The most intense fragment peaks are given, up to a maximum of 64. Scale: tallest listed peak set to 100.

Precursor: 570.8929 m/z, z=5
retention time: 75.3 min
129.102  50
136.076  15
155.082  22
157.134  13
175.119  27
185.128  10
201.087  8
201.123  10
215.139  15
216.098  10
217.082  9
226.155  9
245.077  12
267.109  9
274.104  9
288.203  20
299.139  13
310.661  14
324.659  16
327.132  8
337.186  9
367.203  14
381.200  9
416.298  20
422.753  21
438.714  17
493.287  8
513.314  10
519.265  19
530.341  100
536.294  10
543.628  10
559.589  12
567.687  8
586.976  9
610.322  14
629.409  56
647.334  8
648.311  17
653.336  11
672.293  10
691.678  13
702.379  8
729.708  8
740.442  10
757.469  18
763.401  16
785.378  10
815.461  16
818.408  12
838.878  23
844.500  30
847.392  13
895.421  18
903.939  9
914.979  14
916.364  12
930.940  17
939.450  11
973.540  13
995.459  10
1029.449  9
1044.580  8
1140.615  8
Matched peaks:
y_1 175.119
y_2 288.203
y_3 416.298
y_4 530.341
y_5 629.409
y_6 757.469
y_7 844.500
y_7^2 422.753
y_8 973.540
y_9 1044.580
y_14^3 543.628
y_16^2 914.979
y_16^3 610.322
y_17^3 653.336
y_18^3 691.678
b_4 536.294
b_14^2 847.392
b_15^2 903.939
b_16^2 939.450
y_4-17 513.314
y_6-17 740.442
b_4-17 519.265
b_5-17 648.311
b_5-17^2 324.659
b_6-17^2 381.200
b_7-17^2 438.714
b_14-17^2 838.878
b_15-17^2 895.421
b_16-17^2 930.940
b_17-17^2 995.459
internal IA-28 157.134
internal IA 185.128
internal EA 201.087
internal SQ 216.098
internal ES 217.082
internal DE 245.077
internal HE 267.109
Rank 1: [Carbamyl]-KVQHELDEAEERADIAESQVNKLR (firm)
Mods: carbamylation on the N-terminus | Chemical formula: C118H196N38O44 | Mass error: +0.5 ppm | Matched intensity: 66% | Observed mass: 2849.428 Da

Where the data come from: Sample species: Homo sapiens. Sample conditions: clinical group: histologically normal; time: fetal; material: heart; extract: basic reversed-phase peptide fractionation; method: basic reversed-phase fractionation, LTQ Orbitrap Elite; fraction: 06. The protease here was trypsin. The data were collected using HCD fragmentation.